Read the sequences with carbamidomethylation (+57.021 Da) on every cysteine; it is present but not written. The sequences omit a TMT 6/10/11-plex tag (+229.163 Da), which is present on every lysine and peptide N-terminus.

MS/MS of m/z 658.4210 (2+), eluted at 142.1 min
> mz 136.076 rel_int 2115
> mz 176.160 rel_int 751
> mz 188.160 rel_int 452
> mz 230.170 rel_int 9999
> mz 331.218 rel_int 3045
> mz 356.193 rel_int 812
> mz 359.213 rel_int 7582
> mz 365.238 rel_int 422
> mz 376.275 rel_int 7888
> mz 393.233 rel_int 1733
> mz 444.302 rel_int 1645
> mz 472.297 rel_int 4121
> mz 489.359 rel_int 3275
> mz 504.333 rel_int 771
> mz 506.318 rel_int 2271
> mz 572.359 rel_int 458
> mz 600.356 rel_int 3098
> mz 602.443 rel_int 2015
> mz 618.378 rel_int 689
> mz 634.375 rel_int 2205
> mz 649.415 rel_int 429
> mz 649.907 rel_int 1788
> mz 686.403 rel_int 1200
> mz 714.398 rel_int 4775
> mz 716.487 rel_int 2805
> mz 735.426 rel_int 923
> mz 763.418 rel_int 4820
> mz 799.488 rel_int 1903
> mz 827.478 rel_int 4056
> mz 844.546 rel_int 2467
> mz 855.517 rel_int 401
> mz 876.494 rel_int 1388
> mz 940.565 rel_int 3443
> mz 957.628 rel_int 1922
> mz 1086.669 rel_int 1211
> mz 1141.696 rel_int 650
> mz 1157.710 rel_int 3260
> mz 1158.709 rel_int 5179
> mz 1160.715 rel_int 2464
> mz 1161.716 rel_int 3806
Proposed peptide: ELQNLLK, probability 0.80; or EIQNLIK, probability 0.15
I/L variants: identical fragment masses.
Measured neutral mass: 1314.827 Da
Identified fragments (top candidate): {"230.17": "whole tag", "331.22": "a1", "356.19": "int LQN", "359.21": "b1", "376.28": "y1", "444.30": "a2", "472.30": "b2", "489.36": "y2", "572.36": "a3", "600.36": "b3", "602.44": "y3", "649.42": "precursor-18(2+)", "649.91": "precursor-17(2+)", "686.40": "a4", "714.40": "b4", "716.49": "y4", "799.49": "a5", "827.48": "b5", "844.55": "y5", "940.57": "b6", "957.63": "y6"}

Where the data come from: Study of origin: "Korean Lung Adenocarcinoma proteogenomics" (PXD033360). Sample: Homo sapiens. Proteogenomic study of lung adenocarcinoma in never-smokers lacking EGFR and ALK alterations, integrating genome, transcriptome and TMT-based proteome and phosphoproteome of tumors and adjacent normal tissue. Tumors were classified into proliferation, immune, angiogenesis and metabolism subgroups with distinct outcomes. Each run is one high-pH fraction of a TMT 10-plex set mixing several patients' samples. Conditions of this sample: material: lung tissue; clinical group: never-smoker lung adenocarcinoma without EGFR or ALK alteration; extract: tryptic peptides, high-pH reversed-phase fraction, global proteome; fraction: 8. The peptides result from digestion with trypsin. Note that the data were acquired on Q Exactive with HCD fragmentation.